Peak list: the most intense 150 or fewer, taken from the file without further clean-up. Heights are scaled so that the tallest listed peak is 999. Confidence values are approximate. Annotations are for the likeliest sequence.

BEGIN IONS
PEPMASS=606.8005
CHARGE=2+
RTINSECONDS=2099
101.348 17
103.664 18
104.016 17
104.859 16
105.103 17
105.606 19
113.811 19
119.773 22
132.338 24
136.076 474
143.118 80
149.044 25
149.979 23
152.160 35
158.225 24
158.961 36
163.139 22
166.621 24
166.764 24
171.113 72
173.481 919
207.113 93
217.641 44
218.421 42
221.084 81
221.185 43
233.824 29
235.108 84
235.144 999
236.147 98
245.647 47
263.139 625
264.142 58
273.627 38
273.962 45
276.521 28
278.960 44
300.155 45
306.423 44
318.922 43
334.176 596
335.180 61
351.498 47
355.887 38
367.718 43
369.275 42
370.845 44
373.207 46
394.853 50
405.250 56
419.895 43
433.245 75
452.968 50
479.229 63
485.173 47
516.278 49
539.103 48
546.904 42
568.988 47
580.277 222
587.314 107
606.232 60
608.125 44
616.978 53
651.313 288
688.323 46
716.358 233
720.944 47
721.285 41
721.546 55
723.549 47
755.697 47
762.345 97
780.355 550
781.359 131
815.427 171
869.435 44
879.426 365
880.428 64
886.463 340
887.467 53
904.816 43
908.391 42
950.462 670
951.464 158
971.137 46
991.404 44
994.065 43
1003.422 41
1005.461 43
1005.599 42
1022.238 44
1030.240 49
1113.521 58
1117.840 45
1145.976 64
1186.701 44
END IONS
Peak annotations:
* 479.229 = y4
* 580.277 = y5
* 651.313 = y6
* 780.355 = y7
* 879.426 = y8
* 950.462 = y9
* 1113.521 = y10
* 263.139 = b2
* 334.176 = b3
* 433.245 = b4
* 516.278 = y5-CH4SO
* 587.314 = y6-CH4SO
* 762.345 = y7-H2O
* 815.427 = y8-CH4SO
* 886.463 = y9-CH4SO
* 716.358 = b7-H2O
* 235.144 = a2
* 405.250 = a4
* 143.118 = int AV-CO
* 171.113 = int AV
* 207.113 = int YA-CO
* 235.108 = int YA
* 300.155 = int AVE
* 136.076 = imm(Y)
* 236.147 = a2 M+1
* 264.142 = b2 M+1
* 335.180 = b3 M+1
* 781.359 = y7 M+1
* 880.428 = y8 M+1
* 887.467 = y9-CH4SO M+1
* 951.464 = y9 M+1
Candidate: VYAVEATNM(+15.99)AK, probability 0.99
Modified residues: oxidation on M9 | Molecular formula: C52H85N13O18S | Calculated mass: 1211.5856 Da | Backbone bonds with an ion: 7 of 10 | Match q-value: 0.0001 | Protein match: Protein arginine N-methyltransferase domain-containing protein (CHLRE_12g558100v5, A8JGX5) | Position in protein: 88-98 | Measured neutral mass: 1211.586 Da | Order not fixed by the main ion series: N8-K11

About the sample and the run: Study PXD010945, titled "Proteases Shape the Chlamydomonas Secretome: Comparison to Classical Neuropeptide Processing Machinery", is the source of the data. Sample: Chlamydomonas reinhardtii. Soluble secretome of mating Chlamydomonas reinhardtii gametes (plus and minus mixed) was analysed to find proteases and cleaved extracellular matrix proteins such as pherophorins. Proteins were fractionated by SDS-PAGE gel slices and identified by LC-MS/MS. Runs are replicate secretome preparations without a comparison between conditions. The sample: material: soluble secretome of mating gametes; extract: SDS-PAGE gel slice, tryptic digest. Enzymatic digestion was performed using trypsin. Acquired on Orbitrap Fusion with HCD.